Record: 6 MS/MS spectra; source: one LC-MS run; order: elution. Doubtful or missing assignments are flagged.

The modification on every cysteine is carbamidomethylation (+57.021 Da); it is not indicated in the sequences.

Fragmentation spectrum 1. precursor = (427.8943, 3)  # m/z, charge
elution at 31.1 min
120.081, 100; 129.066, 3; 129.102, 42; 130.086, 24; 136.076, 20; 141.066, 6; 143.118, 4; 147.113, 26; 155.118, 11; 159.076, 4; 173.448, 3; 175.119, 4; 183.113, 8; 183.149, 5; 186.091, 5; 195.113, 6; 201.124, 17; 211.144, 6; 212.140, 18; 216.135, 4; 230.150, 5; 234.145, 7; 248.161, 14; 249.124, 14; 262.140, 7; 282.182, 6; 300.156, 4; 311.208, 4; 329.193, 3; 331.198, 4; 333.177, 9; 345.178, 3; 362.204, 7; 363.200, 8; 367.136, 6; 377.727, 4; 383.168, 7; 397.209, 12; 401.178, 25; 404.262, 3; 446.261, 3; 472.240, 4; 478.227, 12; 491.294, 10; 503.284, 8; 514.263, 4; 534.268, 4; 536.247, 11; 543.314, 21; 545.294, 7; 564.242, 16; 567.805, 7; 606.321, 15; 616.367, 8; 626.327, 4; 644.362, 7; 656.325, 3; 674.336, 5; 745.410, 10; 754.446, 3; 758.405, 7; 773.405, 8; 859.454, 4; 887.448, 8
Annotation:
* 147.113 = y1 +K
* 362.204 = y6++
* 345.178 = b3 +DKT
* 758.405 = b7
* 859.454 = b8 +T
* 129.102 = y1-H2O
* 130.086 = y1-NH3
* 216.135 = a2
* 120.081 = Imm-F
Best hit: DKTVDKATEFK
Assignment confidence: tentative, 40%
Could also be: -

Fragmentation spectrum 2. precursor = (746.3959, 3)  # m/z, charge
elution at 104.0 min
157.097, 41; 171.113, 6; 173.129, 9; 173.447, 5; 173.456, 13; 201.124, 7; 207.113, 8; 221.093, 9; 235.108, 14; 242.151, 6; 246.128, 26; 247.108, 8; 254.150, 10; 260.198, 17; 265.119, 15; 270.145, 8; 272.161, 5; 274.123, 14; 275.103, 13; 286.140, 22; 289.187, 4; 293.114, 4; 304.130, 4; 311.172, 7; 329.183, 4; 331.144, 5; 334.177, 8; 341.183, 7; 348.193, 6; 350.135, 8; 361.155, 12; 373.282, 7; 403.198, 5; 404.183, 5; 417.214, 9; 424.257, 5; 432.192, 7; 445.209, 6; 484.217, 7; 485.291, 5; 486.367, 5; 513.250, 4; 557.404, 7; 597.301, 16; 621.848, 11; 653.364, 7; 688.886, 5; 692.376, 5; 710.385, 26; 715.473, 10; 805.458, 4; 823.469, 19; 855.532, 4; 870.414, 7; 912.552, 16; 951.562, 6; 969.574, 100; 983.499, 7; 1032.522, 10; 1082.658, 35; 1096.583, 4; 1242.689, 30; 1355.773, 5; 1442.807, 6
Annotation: -
Best hit: no confident match

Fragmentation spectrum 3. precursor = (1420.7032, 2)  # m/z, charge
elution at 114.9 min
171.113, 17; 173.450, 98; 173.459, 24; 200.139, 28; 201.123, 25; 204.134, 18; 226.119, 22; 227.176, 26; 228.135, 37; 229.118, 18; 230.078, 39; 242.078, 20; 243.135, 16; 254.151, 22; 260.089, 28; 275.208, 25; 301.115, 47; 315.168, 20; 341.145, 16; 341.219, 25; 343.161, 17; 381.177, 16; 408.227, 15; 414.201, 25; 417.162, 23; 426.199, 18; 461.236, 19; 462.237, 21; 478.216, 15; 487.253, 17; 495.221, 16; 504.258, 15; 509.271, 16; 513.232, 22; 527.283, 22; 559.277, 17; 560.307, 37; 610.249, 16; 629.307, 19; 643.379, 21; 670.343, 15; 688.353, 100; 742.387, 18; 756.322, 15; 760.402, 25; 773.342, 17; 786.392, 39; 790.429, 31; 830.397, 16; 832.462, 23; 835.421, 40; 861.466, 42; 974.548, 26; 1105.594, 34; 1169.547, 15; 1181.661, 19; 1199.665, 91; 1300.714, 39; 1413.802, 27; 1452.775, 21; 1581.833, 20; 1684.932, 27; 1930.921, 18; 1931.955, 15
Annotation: -
Best hit: unassigned

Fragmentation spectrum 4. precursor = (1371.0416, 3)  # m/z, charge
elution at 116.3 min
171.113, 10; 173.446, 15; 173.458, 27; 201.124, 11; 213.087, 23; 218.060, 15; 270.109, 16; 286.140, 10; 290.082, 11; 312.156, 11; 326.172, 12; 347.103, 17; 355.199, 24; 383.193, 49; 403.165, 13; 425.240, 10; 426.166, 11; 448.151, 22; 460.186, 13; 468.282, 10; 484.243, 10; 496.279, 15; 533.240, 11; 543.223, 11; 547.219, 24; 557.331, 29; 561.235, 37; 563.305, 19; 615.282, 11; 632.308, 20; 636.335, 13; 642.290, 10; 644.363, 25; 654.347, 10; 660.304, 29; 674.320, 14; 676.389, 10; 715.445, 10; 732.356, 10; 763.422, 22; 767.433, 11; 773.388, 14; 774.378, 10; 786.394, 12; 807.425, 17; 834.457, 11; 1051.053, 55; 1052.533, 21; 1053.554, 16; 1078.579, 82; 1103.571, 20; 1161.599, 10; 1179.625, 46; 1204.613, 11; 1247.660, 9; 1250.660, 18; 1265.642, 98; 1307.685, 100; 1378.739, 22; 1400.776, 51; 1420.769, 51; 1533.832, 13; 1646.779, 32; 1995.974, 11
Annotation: -
Best hit: unidentified

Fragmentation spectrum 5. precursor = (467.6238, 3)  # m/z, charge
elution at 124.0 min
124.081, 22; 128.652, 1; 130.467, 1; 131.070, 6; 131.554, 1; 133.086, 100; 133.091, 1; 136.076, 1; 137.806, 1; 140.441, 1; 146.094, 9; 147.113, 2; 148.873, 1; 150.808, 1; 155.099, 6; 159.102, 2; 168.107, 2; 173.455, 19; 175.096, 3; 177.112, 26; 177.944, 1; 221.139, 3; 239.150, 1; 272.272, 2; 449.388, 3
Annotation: -
Best hit: no reliable match

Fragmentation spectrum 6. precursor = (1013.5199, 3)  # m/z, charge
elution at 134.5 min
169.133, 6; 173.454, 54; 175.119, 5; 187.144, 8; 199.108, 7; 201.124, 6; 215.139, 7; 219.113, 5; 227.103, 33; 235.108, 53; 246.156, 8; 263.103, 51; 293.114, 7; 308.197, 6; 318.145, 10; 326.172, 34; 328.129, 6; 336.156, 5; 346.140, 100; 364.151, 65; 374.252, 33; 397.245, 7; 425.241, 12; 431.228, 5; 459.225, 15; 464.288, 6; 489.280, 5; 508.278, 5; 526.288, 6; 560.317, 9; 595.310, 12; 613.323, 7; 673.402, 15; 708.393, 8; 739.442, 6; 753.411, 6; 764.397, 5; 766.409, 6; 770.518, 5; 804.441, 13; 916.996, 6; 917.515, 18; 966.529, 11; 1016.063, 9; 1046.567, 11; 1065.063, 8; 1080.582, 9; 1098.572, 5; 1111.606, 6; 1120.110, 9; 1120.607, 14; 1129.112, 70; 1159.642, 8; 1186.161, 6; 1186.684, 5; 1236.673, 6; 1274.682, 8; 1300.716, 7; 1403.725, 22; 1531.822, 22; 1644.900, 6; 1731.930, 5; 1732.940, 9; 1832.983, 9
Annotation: -
Best hit: none found

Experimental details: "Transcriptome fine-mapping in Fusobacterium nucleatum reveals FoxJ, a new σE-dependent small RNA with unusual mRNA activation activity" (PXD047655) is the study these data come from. Material from Fusobacterium nucleatum subsp. nucleatum ATCC 23726 was analysed. Experimental condition: strain: ATCC 23726; material: cells; genome: NZ_CP028109.1. Proteins were proteolysed with trypsin. Fragmentation by HCD; spectra measured on Orbitrap Fusion.